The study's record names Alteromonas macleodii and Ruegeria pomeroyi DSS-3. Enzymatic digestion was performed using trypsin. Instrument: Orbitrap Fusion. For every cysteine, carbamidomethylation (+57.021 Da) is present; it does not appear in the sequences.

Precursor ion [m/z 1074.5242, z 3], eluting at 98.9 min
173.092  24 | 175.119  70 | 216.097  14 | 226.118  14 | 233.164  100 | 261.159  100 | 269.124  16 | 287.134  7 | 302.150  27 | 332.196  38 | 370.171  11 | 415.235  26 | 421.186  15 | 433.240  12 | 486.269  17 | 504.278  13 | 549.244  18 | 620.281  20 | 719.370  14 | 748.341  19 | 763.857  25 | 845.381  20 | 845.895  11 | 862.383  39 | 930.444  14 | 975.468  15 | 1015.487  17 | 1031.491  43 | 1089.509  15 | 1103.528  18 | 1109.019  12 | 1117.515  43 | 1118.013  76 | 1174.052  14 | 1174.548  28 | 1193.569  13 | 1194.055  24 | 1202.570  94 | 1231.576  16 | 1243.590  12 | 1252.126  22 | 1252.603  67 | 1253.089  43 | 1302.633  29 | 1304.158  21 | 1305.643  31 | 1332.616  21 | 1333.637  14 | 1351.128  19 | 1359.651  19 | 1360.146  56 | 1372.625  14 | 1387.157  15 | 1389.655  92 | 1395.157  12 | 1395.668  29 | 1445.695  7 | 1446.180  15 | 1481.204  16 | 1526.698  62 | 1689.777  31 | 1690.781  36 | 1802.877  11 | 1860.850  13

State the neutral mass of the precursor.
The m/z less the proton mass (1.00728), all multiplied by 3, is 3220.551 Da.

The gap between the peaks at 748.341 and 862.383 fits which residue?
They sit 114.042 apart, and that matches asparagine (N) (residue mass 114.043).

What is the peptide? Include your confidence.
LFATANTVGLGDTTGLYHGTQQINQAQMDR
Estimated confidence: 99%

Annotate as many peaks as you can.
AT internal 173.09; y1+ 175.12; NT internal 216.10; a2+ 233.16; b2+ 261.16; TAN-H2O internal 269.12; TAN internal 287.13; b3+ 332.20; b4-H2O+ 415.24; y3+ 421.19; b4+ 433.24; b5-H2O+ 486.27; b5+ 504.28; y4+ 549.24; y5+ 620.28; b7+ 719.37; y6+ 748.34; y13++ 763.86; y14++ 845.38; y7+ 862.38; y16++ 930.44; y8+ 975.47; y18++ 1031.49; y9+ 1103.53; y20++ 1117.52; y20++ isotope 1118.01; y21++ 1174.05; y21++ isotope 1174.55; y22-H2O++ 1193.57; y22-NH3++ 1194.06; y22++ 1202.57; y10+ 1231.58; y23-NH3++ 1243.59; y24++ 1302.63; y11+ 1332.62; y25-NH3++ 1351.13; y25++ 1359.65; y25++ isotope 1360.15; y12-NH3+ 1372.63; y12+ 1389.66; y26++ 1395.16; y26++ isotope 1395.67; y27++ 1445.70; y28++ 1481.20; y13+ 1526.70; y14+ 1689.78; y14+ isotope 1690.78; y15+ 1802.88